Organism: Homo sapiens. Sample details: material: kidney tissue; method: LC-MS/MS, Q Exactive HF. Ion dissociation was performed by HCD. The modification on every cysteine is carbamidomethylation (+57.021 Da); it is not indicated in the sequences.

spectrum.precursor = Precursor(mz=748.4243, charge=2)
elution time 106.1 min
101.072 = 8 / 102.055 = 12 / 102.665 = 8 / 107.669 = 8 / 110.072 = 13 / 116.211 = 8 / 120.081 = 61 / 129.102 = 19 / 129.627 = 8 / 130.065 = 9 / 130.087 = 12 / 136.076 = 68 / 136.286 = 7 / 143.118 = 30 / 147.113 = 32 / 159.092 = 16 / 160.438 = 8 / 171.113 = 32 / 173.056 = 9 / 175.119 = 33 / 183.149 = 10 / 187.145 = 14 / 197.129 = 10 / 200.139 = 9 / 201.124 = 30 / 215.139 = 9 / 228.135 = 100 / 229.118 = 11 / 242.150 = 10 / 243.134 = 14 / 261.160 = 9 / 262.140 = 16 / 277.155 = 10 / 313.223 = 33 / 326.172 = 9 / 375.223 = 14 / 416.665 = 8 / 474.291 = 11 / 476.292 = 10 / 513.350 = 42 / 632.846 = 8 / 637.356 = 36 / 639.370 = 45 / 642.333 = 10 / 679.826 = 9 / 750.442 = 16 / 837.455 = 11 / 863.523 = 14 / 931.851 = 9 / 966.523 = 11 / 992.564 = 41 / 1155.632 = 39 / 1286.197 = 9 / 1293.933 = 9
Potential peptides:
1. LGGLYELIYVLDK (confidence 0.99)
Modified residues: none
Theoretical neutral mass: 1494.8334 Da
Backbone bonds with an ion: 11 of 12
Protein match: Complement component C9 (C9, P02748)
Position in protein: 352-364
Taxon: Homo sapiens
Precursor neutral mass: 1494.834 Da
Fragment assignments: 102.055 = Imm-E; 129.102 = y(1)-H2O; 130.087 = y(1)-NH3; 136.076 = Imm-Y; 143.118 = a(2); 147.113 = y(1); 171.113 = b(2); 200.139 = a(3); 201.124 = int(LD-CO); 215.139 = int(EL-CO); 228.135 = b(3); 229.118 = int(LD); 243.134 = int(EL); 262.140 = y(2); 277.155 = int(LY); 375.223 = y(3); 474.291 = y(4); 637.356 = y(5); 750.442 = y(6); 863.523 = y(7); 992.564 = y(8); 1155.632 = y(9)